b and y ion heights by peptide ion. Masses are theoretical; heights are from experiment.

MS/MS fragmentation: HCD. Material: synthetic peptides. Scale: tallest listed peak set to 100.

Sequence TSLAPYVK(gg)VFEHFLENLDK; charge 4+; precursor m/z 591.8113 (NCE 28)
(147.113,3) "y_1"
(189.087,15) "b_2"
(262.140,2) "y_2"
(302.171,5) "b_3"
(373.208,6) "b_4"
(470.261,3) "b_5"
(489.267,3) "y_4"
(508.264,5) "y_8++"
(544.951,14) "y_12+++"
(545.284,10) "b_13+++"
(572.785,3) "y_9++"
(577.974,9) "y_13+++"
(618.309,4) "y_5"
(632.328,3) "y_14+++"
(633.324,5) "b_6"
(646.320,15) "y_10++"
(664.679,100) "y_15+++"
(688.358,30) "y_16+++"
(695.854,29) "y_11++"
(726.053,4) "y_17+++"
(731.393,5) "y_6"
(732.393,3) "b_7"
(755.063,3) "y_18+++"
(816.923,32) "y_12++"
(817.422,26) "b_13++"
(866.457,11) "y_13++"
(878.462,5) "y_7"
(947.989,5) "y_14++"
(996.515,17) "y_15++"
(1015.521,2) "y_8"
(1032.033,3) "y_16++"
(1144.563,1) "y_9"

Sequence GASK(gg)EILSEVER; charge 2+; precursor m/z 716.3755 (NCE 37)
(129.066,4) "b_2"
(175.119,24) "y_1"
(216.098,3) "b_3"
(304.162,7) "y_2"
(403.230,14) "y_3"
(458.236,3) "b_4"
(532.273,12) "y_4"
(587.278,4) "b_5"
(608.830,3) "y_9++"
(619.305,52) "y_5"
(700.362,3) "b_6"
(732.389,81) "y_6"
(845.473,79) "y_7"
(974.515,100) "y_8"
(1216.653,6) "y_9"
(1303.685,3) "y_10"

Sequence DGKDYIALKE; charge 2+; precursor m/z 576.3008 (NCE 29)
(148.060,13) "y_1"
(173.056,2) "b_2"
(276.155,100) "y_2"
(301.151,12) "b_3"
(382.185,3) "b_7++"
(389.239,22) "y_3"
(416.178,28) "b_4"
(460.277,31) "y_4"
(490.277,22) "y_8++"
(502.774,4) "b_9++"
(518.787,64) "y_9++"
(573.361,15) "y_5"
(579.241,21) "b_5"
(692.325,28) "b_6"
(736.424,15) "y_6"
(763.362,51) "b_7"
(851.451,37) "y_7"
(876.446,67) "b_8"
(979.546,3) "y_8"
(1004.541,4) "b_9"

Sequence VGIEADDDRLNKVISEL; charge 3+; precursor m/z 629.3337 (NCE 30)
(132.102,36) "y_1"
(157.097,27) "b_2"
(261.145,6) "y_2"
(270.181,20) "b_3"
(348.177,17) "y_3"
(399.224,13) "b_4"
(461.261,12) "y_4"
(536.330,5) "y_9++"
(560.329,5) "y_5"
(593.843,17) "y_10++"
(651.357,12) "y_11++"
(663.836,16) "b_12++"
(688.424,2) "y_6"
(708.870,18) "y_12++"
(713.370,5) "b_13++"
(744.389,64) "y_13++"
(808.910,100) "y_14++"
(865.452,20) "y_15++"
(893.963,93) "y_16++"
(1326.665,4) "b_12"

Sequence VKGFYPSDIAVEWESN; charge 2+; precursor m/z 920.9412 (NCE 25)
(133.061,32) "y_1"
(220.093,84) "y_2"
(228.171,11) "b_2"
(349.135,26) "y_3"
(535.215,50) "y_4"
(589.316,8) "b_11++"
(595.324,74) "b_5"
(653.838,16) "b_12++"
(664.257,34) "y_5"
(746.877,21) "b_13++"
(763.326,16) "y_6"
(811.398,29) "b_14++"
(834.363,21) "y_7"
(854.914,24) "b_15++"
(894.436,18) "b_8"
(1007.520,53) "b_9"
(1078.557,39) "b_10"
(1177.625,100) "b_11"
(1246.559,50) "y_11"
(1306.668,100) "b_12"
(1492.747,37) "b_13"
(1621.790,24) "b_14"

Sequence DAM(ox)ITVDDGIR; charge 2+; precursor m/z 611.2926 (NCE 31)
(175.119,7) "y_1"
(187.071,8) "b_2"
(334.107,54) "b_3"
(345.224,24) "y_3"
(447.191,3) "b_4"
(460.251,16) "y_4"
(518.261,4) "y_9++"
(548.238,3) "b_5"
(575.278,22) "y_5"
(674.347,34) "y_6"
(775.394,100) "y_7"
(888.479,56) "y_8"
(1035.514,3) "y_9"

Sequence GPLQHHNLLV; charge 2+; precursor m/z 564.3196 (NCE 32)
(118.086,2) "y_1"
(155.081,14) "b_2"
(231.170,12) "y_2"
(268.166,4) "b_3"
(335.675,3) "b_6++"
(392.696,75) "b_7++"
(396.224,3) "b_4"
(449.238,100) "b_8++"
(505.780,24) "b_9++"
(533.283,5) "b_5"
(535.809,1) "y_9++"
(595.356,4) "y_5"
(670.342,8) "b_6"
(732.415,5) "y_6"
(784.385,14) "b_7"
(860.474,2) "y_7"
(897.469,17) "b_8"
(973.558,3) "y_8"
(1010.553,2) "b_9"

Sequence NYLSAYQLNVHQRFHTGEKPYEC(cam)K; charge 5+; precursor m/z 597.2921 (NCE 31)
(147.113,27) "y_1"
(278.114,71) "b_2"
(307.143,58) "y_2"
(348.655,19) "y_5++"
(391.198,48) "b_3"
(436.186,5) "y_3"
(556.258,9) "y_9++"
(560.603,5) "y_13+++"
(599.249,11) "y_4"
(606.290,29) "y_14+++"
(639.313,13) "y_15+++"
(658.331,8) "b_16+++"
(677.338,41) "b_17+++"
(696.302,56) "y_5"
(698.322,5) "y_11++"
(715.022,100) "y_17+++"
(716.354,28) "b_12++"
(720.352,13) "b_18+++"
(757.708,67) "y_18+++"
(776.372,19) "y_12++"
(795.401,6) "b_20+++"
(812.062,59) "y_19+++"
(824.397,22) "y_6"
(835.741,43) "y_20+++"
(840.389,18) "b_7"
(864.752,72) "y_21+++"
(908.931,30) "y_14++"
(958.465,14) "y_15++"
(1010.461,10) "y_8"
(1015.503,19) "b_17++"
(1072.029,16) "y_17++"
(1111.509,14) "y_9"

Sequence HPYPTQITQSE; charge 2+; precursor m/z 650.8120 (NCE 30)
(148.060,35) "y_1"
(235.092,100) "y_2"
(235.119,29) "b_2"
(362.674,10) "b_6++"
(363.151,14) "y_3"
(398.182,18) "b_3"
(419.216,6) "b_7++"
(464.199,9) "y_4"
(469.740,25) "b_8++"
(577.283,9) "y_5"
(596.283,8) "b_5"
(724.341,53) "b_6"
(837.425,52) "b_7"
(903.442,5) "y_8"
(938.473,23) "b_8"
(1066.532,26) "b_9"

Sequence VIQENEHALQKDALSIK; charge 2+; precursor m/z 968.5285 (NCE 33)
(147.113,38) "y_1"
(213.160,31) "b_2"
(260.197,31) "y_2"
(341.218,50) "b_3"
(347.229,100) "y_3"
(460.313,31) "y_4"
(470.261,19) "b_4"
(531.350,75) "y_5"
(584.304,12) "b_5"
(612.359,19) "y_11++"
(646.377,38) "y_6"
(703.357,19) "b_12++"
(713.346,25) "b_6"
(733.902,31) "y_13++"
(738.876,31) "b_13++"
(774.472,38) "y_7"
(795.418,12) "b_14++"
(798.423,31) "y_14++"
(838.934,25) "b_15++"
(850.405,56) "b_7"
(862.452,69) "y_15++"
(895.476,12) "b_16++"
(902.531,38) "y_8"
(918.994,31) "y_16++"
(921.442,62) "b_8"
(1015.615,62) "y_9"
(1034.526,56) "b_9"
(1086.652,69) "y_10"
(1162.585,50) "b_10"
(1223.711,56) "y_11"
(1290.680,6) "b_11"
(1352.753,12) "y_12"
(1405.707,25) "b_12"
(1466.796,19) "y_13"
(1476.744,12) "b_13"
(1589.828,19) "b_14"
(1595.839,12) "y_14"